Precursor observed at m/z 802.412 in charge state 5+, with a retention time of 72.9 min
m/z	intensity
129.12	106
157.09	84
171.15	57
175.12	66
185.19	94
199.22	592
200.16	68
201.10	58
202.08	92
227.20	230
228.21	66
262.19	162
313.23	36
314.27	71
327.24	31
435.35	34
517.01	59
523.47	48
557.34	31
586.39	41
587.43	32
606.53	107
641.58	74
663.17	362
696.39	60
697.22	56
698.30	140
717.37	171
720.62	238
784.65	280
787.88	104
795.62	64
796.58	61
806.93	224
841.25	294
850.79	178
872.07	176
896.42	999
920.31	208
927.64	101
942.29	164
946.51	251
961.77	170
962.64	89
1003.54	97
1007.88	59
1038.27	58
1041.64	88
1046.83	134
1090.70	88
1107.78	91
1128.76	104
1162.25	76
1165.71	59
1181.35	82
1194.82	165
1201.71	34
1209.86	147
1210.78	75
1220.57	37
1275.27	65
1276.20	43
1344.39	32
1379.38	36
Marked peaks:
- y1-H2O, 157.09
- y1, 175.12
- a2, 199.22
- b2, 227.20
- y2, 262.19
- b3, 314.27
- y7++, 435.35
- y10++, 606.53
- y11++, 663.17
- y18+++, 698.30
- y12++, 720.62
- y13++, 784.65
- y21+++, 787.88
- y22+++, 806.93
- y14++, 841.25
- y23+++, 850.79
- y24+++, 896.42
- y16++, 961.77
- y18++, 1046.83
- y31+++, 1162.25
- y21++, 1181.35
- y22++, 1209.86
- y23++, 1275.27
- y25++, 1379.38
Peptide matches:
1. LISNPTNFNHIAHMGPGDGIQILKDLPMNPRPQESR (near certain)
Mods: none
Elemental formula: C174H279N53O52S2
Calculated monoisotopic mass: 4007.0258 Da
Share of listed intensity explained: 59%
Bond coverage: 18 of 35
Protein match: Serine/threonine-protein kinase MRCK alpha (CDC42BPA, Q5VT25)
Measured neutral mass: 4007.024 Da
Order not shown by the fragments: N4-P5, T6-I11, P16-D18, G19-I20, Q21-I22, P27-N29, P30-E34

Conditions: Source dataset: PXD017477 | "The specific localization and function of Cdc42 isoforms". This one is from Homo sapiens. The study asks whether the two splice isoforms of CDC42, the ubiquitous (CDC42u) and the brain isoform (CDC42b), bind different partners. GFP-tagged constitutively active forms of each isoform, and a GFP-only control, were expressed in HEK cells and pulled down with GFP-Trap beads. Co-precipitated proteins were identified by LC-MS/MS with 4 replicates per condition. Experimental condition: strain: HEK; material: cell lysate; extract: GFP-Trap immunoprecipitation, on-bead trypsin/LysC digest; time: 2 days after transfection. The digestion used trypsin. For these measurements the instrument was Orbitrap Fusion and fragmentation was done by HCD. Expect fragment mass errors of up to 0.5 m/z.